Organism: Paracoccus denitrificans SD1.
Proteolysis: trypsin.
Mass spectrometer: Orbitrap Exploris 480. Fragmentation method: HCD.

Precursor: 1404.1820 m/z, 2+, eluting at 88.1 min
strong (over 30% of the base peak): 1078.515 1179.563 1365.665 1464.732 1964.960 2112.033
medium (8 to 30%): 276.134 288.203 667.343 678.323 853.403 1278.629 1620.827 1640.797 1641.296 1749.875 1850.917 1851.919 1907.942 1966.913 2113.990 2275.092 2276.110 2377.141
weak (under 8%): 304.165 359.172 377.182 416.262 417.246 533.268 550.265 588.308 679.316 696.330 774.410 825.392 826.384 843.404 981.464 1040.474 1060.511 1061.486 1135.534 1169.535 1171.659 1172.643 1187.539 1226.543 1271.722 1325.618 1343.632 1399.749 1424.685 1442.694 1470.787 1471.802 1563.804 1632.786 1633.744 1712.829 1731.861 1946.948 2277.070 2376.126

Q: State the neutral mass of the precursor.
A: 2806.349 Da = 2 × (m/z − 1.00728).

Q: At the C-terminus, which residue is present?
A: That is arginine (R).

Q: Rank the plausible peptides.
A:
1. GVFQTYFGGTEGVVSVTPQGESYELR | firm

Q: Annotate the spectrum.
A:
y9	1078.515
y10	1179.563
y12	1365.665
y19	1964.960
y13	1464.732
y20	2112.033
y15	1620.827
y18	1907.942
FQ internal	276.134
y21 iso1	2276.110
y11	1278.629
y16	1749.875
y5	667.343
y7	853.403
y17 iso1	1851.919
y21	2275.092
b6-H2O	678.323
y2	288.203
y22 iso1	2377.141
y17	1850.917
b11-H2O	1169.535
b6	696.330
b13-H2O	1325.618
y14	1563.804
b5	533.268
b7	843.404
b13	1343.632
b7-H2O	825.392
b6-NH3	679.316
y22	2376.126
b7-NH3	826.384
y9-NH3	1061.486
FQT-H2O internal	359.172
y8	981.464
y3	417.246
FQT internal	377.182
b3	304.165
b10-H2O	1040.474
y16-H2O	1731.861
y19-H2O	1946.948
b17-NH3	1712.829
b14	1442.694
y9-H2O	1060.511
b11	1187.539
b14-H2O	1424.685
b12-H2O	1226.543

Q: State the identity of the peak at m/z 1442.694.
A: m/z 1442.694 is identified as b14, representing the first 14 residues (GVFQTYFGGTEGVV), charge 1+.

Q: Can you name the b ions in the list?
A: b3, b5, b6, b7, b11, b13 and b14.

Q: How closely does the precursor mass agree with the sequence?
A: +1.6 ppm, based on a calculated m/z of 1404.1798.